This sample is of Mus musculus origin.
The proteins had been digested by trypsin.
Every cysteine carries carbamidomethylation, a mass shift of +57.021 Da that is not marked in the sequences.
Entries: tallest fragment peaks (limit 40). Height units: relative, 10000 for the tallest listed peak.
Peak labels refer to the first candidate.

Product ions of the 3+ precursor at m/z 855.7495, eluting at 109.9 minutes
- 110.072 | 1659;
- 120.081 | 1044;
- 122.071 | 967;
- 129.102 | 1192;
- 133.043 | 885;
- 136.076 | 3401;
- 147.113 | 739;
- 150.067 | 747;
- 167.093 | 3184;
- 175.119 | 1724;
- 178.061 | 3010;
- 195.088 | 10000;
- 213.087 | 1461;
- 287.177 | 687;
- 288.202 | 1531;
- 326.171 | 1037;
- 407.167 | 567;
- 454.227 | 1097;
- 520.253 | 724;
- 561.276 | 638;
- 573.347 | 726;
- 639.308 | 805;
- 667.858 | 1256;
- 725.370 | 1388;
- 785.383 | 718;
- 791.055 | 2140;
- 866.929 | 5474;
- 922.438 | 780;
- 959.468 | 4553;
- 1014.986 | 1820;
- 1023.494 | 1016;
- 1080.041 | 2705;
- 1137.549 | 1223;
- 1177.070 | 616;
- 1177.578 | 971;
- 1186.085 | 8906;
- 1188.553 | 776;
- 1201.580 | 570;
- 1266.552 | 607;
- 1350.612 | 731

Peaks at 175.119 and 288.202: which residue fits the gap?
The spacing of 113.083 matches leucine or isoleucine (L/I), whose residue mass is 113.084.

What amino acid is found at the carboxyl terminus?
Residue: arginine (R).

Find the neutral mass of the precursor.
The neutral mass is 2564.227 Da, from (m/z − 1.00728) × 3.

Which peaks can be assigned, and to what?
- immonium H, 110.072
- immonium F, 120.081
- a2, 167.093
- y1, 175.119
- b2, 195.088
- int(PD), 213.087
- y4++, 287.177
- y2, 288.202
- int(PDL), 326.171
- b4, 407.167
- int(PDLQ), 454.227
- b5, 520.253
- y4, 573.347
- int(PDLQGQ), 639.308
- y11++, 667.858
- y12++, 725.370
- y21+++, 791.055
- y15++, 866.929
- y16-NH3++, 922.438
- y17++, 959.468
- y18-NH3++, 1014.986
- y18++, 1023.494
- y19++, 1080.041
- y20++, 1137.549
- y21-H2O++, 1177.070
- y21-H2O++ M+1, 1177.578
- y21++, 1186.085

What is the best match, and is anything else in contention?
GHPDLQGQPADDIFESIGDRELR, very high, 99%